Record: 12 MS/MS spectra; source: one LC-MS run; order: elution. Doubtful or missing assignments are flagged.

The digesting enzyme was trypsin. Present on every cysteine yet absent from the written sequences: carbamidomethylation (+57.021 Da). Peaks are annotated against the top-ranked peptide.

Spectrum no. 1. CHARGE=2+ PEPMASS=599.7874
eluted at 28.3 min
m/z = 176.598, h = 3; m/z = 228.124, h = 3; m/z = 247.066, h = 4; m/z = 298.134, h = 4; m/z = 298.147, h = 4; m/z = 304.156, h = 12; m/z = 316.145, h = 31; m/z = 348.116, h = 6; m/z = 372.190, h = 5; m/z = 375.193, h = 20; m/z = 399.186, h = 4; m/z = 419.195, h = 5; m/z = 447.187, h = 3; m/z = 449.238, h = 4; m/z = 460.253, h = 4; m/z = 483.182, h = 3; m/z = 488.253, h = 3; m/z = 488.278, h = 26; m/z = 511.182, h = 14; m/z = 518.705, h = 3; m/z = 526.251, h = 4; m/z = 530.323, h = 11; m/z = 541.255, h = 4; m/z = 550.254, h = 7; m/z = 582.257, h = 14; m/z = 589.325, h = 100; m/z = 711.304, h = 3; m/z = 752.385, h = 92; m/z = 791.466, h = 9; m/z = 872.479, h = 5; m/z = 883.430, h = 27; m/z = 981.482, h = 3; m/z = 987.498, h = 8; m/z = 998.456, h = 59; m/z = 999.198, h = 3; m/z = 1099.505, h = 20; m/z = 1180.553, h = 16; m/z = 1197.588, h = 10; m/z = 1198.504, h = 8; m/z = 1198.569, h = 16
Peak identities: 298.134 = b(3)-H2O; 304.156 = y(2); 316.145 = b(3); 348.116 = internal TDM; 375.193 = y(3); 419.195 = a(4); 447.187 = b(4); 449.238 = internal YTIA; 488.278 = y(4); 511.182 = internal TDMY; 541.255 = y(9)-H2O++; 550.254 = y(9)++; 589.325 = y(5); 711.304 = b(6); 752.385 = y(6); 883.430 = y(7); 998.456 = y(8); 1099.505 = y(9); 1198.569 = p
Proposed sequence: VTDMYTIAER
Posterior probability: 99%
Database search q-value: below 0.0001

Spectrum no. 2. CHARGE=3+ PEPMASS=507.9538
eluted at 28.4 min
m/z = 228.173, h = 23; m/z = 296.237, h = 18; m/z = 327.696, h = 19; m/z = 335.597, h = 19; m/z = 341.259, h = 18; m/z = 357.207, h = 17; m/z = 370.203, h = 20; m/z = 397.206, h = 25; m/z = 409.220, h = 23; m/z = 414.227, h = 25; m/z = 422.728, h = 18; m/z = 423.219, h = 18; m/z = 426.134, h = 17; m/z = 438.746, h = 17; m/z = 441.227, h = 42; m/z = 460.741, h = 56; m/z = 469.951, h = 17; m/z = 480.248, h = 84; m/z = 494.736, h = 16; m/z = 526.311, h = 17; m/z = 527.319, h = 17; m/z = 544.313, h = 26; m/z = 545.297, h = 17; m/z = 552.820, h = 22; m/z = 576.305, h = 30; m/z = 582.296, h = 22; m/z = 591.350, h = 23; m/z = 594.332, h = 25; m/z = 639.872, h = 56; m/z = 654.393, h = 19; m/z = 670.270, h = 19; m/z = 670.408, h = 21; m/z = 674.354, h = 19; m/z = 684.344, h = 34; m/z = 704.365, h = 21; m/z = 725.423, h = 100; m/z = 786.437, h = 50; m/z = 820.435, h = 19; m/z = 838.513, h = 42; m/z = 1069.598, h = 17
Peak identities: 327.696 = y(6)++; 582.296 = b(11)++; 591.350 = y(11)++; 639.872 = y(12)++; 654.393 = y(6); 684.344 = b(6); 725.423 = y(7); 838.513 = y(8)
Proposed sequence: DKPLTEIAGHTIVK
Posterior probability: 90%
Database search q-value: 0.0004

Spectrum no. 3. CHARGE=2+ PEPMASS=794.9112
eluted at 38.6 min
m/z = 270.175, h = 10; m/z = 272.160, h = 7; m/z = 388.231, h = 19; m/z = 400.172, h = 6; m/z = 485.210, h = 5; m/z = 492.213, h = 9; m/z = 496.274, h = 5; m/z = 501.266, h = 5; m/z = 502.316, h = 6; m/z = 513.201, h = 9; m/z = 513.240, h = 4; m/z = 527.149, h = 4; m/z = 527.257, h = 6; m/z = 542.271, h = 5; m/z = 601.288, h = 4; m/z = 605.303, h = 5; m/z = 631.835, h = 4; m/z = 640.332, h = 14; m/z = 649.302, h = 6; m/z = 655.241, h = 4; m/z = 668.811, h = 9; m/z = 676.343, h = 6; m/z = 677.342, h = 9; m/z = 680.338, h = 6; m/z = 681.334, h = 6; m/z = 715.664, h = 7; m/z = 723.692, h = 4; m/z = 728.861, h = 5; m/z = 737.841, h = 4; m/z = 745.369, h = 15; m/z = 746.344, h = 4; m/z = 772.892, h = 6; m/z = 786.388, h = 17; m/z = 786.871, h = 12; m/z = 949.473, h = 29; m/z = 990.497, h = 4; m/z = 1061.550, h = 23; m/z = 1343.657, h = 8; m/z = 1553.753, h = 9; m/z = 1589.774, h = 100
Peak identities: 492.213 = y(4); 527.257 = b(5); 605.303 = y(5); 640.332 = b(6); 676.343 = y(6); 681.334 = y(13)++; 745.369 = y(14)++; 786.388 = p-NH3++; 949.473 = y(9); 1343.657 = b(13)
Proposed sequence: VQNGQISSVALMDAR
Posterior probability: 99%
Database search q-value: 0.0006

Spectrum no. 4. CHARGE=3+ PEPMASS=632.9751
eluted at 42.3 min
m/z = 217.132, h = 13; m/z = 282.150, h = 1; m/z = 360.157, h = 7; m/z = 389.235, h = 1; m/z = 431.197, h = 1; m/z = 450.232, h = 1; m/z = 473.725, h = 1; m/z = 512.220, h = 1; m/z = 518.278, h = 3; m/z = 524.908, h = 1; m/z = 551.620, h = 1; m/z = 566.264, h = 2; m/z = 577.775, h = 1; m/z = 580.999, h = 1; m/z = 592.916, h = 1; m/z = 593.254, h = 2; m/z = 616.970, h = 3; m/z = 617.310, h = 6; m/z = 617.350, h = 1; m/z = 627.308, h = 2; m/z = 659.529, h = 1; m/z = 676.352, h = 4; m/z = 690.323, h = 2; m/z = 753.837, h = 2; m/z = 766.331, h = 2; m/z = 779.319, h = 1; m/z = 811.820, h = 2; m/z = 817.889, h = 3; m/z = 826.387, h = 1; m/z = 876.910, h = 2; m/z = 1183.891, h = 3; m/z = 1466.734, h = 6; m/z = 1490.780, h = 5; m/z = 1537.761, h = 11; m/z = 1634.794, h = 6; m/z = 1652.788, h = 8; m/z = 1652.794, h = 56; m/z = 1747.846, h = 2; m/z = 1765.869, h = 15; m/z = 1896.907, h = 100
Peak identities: 217.132 = a(2); 360.157 = b(3); 389.235 = y(3); 431.197 = b(4); 512.220 = b(9)++; 518.278 = y(4); 676.352 = y(11)++; 690.323 = b(12)++; 817.889 = y(14)-H2O++; 1466.734 = y(12); 1537.761 = y(13); 1652.794 = y(14); 1747.846 = y(15)-H2O; 1765.869 = y(15); 1896.907 = p
Proposed sequence: MIDADKYADKIDELEK
Posterior probability: 99%
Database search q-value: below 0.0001

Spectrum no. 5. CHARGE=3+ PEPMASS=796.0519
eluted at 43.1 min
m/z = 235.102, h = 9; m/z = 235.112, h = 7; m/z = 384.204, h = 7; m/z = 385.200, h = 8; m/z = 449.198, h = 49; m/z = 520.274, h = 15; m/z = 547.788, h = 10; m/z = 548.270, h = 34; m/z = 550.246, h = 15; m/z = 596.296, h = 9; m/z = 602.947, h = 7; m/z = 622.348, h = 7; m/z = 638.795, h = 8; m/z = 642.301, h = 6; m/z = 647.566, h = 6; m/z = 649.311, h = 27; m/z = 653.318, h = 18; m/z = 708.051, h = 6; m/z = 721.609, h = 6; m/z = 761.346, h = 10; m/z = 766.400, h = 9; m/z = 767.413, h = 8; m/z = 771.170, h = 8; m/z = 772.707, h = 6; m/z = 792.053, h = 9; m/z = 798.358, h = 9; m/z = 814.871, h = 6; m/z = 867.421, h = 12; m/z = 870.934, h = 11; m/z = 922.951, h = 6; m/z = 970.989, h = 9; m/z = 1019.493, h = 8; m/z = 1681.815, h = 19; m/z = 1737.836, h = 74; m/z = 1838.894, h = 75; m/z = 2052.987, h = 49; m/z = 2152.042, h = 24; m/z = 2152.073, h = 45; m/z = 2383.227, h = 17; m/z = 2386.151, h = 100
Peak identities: 235.102 = b(2); 449.198 = b(4); 520.274 = a(5); 548.270 = b(5); 596.296 = y(6); 638.795 = b(12)-NH3++; 649.311 = b(6); 653.318 = y(7); 761.346 = b(14)++; 766.400 = y(8); 867.421 = b(16)++; 1737.836 = y(17); 1838.894 = y(18); 2052.987 = y(20); 2152.073 = y(21); 2386.151 = p
Proposed sequence: AYVDVTGDTENKPMVIGGGTYAK
Posterior probability: 90%
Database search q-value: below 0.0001

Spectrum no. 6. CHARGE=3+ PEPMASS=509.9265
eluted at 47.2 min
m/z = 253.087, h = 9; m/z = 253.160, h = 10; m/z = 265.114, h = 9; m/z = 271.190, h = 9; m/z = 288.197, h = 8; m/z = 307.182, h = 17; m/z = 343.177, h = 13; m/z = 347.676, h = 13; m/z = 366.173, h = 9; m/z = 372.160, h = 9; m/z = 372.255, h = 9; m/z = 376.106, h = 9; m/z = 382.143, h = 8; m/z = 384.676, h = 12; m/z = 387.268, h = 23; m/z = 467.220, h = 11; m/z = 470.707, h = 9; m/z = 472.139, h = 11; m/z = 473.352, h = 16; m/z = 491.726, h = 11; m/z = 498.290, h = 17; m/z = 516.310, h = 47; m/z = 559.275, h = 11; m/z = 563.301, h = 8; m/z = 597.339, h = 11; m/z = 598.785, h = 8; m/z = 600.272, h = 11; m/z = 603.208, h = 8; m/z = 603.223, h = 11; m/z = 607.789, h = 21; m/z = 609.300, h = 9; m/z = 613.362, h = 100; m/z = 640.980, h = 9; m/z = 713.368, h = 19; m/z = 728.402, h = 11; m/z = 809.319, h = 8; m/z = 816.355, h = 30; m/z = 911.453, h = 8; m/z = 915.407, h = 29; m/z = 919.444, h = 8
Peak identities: 288.197 = y(2); 307.182 = y(5)++; 366.173 = internal LHD; 387.268 = y(3); 467.220 = internal TLHD; 498.290 = y(4)-H2O; 516.310 = y(4); 598.785 = y(10)-H2O++; 607.789 = y(10)++; 613.362 = y(5); 713.368 = b(6); 728.402 = y(6); 915.407 = b(8)
Proposed sequence: VTLHDFSDPEVLR
Posterior probability: 99%
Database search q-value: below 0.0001

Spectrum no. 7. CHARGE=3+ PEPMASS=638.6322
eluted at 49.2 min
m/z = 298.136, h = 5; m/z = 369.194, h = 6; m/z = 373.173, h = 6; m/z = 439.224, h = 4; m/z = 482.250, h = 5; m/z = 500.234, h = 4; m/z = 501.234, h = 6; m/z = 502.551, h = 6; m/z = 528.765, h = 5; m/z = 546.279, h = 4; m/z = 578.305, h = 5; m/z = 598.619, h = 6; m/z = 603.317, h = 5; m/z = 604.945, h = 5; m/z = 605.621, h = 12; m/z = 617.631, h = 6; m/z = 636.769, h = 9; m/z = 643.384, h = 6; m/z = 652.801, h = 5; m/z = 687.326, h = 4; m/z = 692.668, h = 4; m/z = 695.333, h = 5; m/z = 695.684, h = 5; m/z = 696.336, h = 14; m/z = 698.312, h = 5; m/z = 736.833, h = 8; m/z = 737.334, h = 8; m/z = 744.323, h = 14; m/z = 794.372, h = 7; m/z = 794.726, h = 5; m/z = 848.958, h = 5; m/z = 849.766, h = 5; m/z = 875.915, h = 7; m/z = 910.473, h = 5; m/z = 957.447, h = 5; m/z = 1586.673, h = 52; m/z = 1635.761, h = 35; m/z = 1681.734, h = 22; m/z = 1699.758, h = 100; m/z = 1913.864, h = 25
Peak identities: 369.194 = y(3); 500.234 = y(4); 528.765 = b(9)++; 604.945 = y(15)+++; 744.323 = y(6); 957.447 = p++; 1586.673 = y(13); 1635.761 = y(14)-CH4SO; 1681.734 = y(14)-H2O; 1699.758 = y(14)
Proposed sequence: TIIDSLHEFNPM[Oxidation]MGHR
Posterior probability: 80%
Alternative assignments: TIIDSLHEFNPMM[Oxidation]GHR - 5%

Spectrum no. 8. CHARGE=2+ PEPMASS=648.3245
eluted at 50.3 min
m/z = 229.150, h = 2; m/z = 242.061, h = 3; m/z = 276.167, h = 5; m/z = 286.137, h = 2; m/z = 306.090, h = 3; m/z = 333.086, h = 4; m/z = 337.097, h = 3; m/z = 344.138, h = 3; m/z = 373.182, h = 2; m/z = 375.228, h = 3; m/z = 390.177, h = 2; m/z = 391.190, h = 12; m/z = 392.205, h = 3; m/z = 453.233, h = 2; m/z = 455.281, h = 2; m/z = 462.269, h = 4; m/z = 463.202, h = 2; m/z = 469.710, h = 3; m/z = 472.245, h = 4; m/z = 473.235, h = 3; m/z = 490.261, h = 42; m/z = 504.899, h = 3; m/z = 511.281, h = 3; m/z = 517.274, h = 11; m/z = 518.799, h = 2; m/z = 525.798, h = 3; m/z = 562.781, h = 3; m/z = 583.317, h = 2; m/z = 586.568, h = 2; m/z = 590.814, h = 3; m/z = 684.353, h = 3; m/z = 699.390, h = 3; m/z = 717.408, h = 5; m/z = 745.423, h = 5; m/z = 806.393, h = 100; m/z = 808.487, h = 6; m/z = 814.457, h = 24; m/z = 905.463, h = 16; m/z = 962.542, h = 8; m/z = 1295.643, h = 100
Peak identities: 276.167 = internal FK; 373.182 = b(3)-H2O; 391.190 = b(3); 453.233 = y(8)++; 462.269 = a(4); 463.202 = y(4); 472.245 = b(4)-H2O; 473.235 = b(4)-NH3; 490.261 = b(4); 517.274 = y(9)++; 590.814 = y(10)++; 806.393 = y(7); 905.463 = y(8); 1295.643 = p
Proposed sequence: DFKVPFVCGAR
Posterior probability: 99%
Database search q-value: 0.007

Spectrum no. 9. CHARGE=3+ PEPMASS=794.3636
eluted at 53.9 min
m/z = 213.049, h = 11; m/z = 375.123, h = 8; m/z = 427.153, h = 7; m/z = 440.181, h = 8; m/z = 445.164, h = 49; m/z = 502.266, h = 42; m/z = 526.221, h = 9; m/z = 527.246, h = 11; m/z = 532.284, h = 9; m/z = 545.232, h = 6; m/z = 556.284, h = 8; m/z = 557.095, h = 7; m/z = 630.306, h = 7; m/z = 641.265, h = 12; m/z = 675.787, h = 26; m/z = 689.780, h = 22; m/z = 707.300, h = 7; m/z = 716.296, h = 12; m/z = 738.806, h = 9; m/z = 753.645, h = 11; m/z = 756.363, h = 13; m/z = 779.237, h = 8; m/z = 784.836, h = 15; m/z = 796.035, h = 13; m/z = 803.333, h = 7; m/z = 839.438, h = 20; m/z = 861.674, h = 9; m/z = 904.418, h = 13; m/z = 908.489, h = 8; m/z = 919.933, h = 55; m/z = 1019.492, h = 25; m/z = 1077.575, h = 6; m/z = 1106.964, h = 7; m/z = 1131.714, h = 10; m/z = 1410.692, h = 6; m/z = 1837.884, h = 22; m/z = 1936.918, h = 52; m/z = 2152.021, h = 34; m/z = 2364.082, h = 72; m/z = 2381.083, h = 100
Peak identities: 213.049 = b(2)-NH3; 427.153 = b(4)-H2O; 445.164 = b(4); 502.266 = y(8)++; 526.221 = b(5)-H2O; 532.284 = y(4); 689.780 = b(12)++; 803.333 = b(14)-NH3++; 1019.492 = y(17)++; 1837.884 = y(15); 1936.918 = y(16); 2152.021 = y(18); 2381.083 = p
Proposed sequence: DNNTVCPHPDDIPFLNQQTR
Posterior probability: 90%
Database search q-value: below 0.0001

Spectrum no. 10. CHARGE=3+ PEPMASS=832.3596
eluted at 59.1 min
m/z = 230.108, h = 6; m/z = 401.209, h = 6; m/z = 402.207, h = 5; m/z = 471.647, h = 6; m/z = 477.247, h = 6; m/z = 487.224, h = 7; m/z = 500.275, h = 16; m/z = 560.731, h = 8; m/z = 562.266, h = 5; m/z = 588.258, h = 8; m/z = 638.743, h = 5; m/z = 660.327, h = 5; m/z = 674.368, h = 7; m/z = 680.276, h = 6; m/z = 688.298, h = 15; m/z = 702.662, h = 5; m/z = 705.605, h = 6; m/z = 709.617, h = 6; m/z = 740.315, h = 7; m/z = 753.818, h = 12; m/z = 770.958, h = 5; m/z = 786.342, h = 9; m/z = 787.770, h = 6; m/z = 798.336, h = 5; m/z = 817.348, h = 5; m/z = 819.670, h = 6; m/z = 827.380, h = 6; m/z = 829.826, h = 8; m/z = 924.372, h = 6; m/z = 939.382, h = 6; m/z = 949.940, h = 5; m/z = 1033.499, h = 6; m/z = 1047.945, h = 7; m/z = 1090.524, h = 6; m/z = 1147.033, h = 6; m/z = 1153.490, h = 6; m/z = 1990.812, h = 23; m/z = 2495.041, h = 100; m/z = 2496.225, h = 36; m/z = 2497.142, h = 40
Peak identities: 401.209 = y(3); 487.224 = b(5)-H2O; 500.275 = y(4); 560.731 = y(10)++; 688.298 = b(13)++; 753.818 = b(14)++; 786.342 = y(7)-NH3; 924.372 = b(18)-NH3++; 939.382 = y(17)++; 1047.945 = b(20)++; 1153.490 = y(21)-H2O++; 1990.812 = y(18); 2495.041 = p
Proposed sequence: NGFSVLDDSHTMAMGEDGMVEPR
Posterior probability: 90%
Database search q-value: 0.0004

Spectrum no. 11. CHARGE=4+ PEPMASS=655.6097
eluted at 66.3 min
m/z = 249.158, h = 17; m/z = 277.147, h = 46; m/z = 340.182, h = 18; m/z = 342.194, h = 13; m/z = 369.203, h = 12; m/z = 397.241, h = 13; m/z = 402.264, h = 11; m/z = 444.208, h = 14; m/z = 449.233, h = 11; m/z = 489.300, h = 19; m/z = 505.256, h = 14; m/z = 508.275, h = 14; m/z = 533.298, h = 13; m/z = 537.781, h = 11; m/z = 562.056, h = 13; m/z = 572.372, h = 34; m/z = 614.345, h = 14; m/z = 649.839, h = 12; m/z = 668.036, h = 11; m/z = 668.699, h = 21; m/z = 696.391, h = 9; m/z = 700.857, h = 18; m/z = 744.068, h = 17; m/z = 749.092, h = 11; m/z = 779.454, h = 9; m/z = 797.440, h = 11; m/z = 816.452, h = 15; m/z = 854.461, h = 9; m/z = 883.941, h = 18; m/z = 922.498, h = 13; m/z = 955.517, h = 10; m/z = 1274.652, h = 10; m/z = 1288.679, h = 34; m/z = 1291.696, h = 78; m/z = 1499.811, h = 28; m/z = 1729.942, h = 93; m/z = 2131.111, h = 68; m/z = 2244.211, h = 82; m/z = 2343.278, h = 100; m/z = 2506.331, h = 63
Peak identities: 249.158 = a(2); 340.182 = internal PIE; 402.264 = y(4); 489.300 = b(4); 533.298 = y(11)++; 572.372 = y(6); 668.036 = y(20)+++; 797.440 = y(9)-H2O; 1274.652 = y(13)-NH3; 1291.696 = y(13); 1729.942 = y(17); 2131.111 = y(21); 2244.211 = y(22); 2343.278 = y(23); 2506.331 = y(24)
Proposed sequence: LYVLEGSKPIEVPELHAGDIGAIAK
Posterior probability: 45%
Alternative assignments: LYVLEGSKPLEVPELHAGDIGAIAK - 45%

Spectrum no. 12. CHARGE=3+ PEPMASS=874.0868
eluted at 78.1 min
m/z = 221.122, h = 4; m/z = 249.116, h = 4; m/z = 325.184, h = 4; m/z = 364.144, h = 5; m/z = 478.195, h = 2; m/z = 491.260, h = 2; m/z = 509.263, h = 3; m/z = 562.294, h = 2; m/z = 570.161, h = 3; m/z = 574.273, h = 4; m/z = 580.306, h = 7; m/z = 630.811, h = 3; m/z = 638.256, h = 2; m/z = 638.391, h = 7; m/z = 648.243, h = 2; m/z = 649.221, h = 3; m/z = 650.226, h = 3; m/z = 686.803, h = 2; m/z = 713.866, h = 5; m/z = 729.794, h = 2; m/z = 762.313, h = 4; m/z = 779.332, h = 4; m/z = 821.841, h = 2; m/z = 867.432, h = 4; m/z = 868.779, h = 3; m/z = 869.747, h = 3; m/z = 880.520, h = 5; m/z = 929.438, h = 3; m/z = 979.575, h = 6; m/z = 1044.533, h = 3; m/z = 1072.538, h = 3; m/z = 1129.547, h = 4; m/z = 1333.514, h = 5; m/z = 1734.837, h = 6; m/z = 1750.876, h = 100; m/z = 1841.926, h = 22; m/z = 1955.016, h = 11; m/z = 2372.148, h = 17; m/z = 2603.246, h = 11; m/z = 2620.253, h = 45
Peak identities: 364.144 = b(3); 478.195 = b(4); 638.391 = y(5); 648.243 = b(6)-H2O; 649.221 = b(6)-NH3; 762.313 = b(7)-NH3; 779.332 = b(7); 880.520 = y(7); 979.575 = y(8); 1841.926 = y(16); 1955.016 = y(17); 2372.148 = y(21); 2620.253 = p
Proposed sequence: TFDNGMICASEQSVTVLESIYKK
Posterior probability: 90%
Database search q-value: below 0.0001